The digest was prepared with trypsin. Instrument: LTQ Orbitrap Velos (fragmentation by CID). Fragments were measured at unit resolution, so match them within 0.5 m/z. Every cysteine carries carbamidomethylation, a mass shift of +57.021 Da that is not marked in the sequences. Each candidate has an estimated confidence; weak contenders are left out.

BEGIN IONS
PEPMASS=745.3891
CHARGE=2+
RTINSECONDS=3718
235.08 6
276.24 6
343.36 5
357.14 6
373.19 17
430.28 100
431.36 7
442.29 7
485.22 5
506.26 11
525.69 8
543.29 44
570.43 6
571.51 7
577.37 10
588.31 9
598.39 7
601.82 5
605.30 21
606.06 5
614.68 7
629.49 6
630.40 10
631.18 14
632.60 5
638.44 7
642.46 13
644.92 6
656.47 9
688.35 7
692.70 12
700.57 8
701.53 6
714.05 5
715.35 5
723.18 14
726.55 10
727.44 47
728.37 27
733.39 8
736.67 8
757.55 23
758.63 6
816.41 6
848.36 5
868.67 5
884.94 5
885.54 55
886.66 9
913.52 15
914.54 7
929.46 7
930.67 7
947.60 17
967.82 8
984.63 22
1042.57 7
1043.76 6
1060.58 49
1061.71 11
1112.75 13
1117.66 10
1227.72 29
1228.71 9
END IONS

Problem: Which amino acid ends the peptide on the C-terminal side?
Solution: R, that is, arginine.

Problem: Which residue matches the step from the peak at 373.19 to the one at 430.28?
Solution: The interval measures 57.09 and matches glycine (G), residue mass 57.02.

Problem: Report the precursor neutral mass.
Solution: With 1.00728 as the proton mass, (m/z − 1.00728) × 2 = 1488.764 Da.

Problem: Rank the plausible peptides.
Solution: YVDQVQDVIGPTR (confidence 99%)

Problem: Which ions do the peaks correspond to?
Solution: y4 (430.28), y8 (885.54), b9 (1060.58), y5 (543.29), y11 (1227.72), y7 (757.55), y9 (984.63), b5 (605.30), y3 (373.19), b8 (947.60), y6 (642.46), y10 (1112.75), b4 (506.26), b9 isotope (1061.71), b10 (1117.66), a5 (577.37), b5-17 (588.31), y8 isotope (886.66), y11 isotope (1228.71), b6 (733.39), b9-18 (1042.57), y4 isotope (431.36), b8-18 (929.46), y7 isotope (758.63), y2 (276.24), b9-18 isotope (1043.76), b6-18 (715.35), b7 (848.36)

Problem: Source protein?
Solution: Glutamate dehydrogenase (gdhA, Q1D013), residues 124 to 136.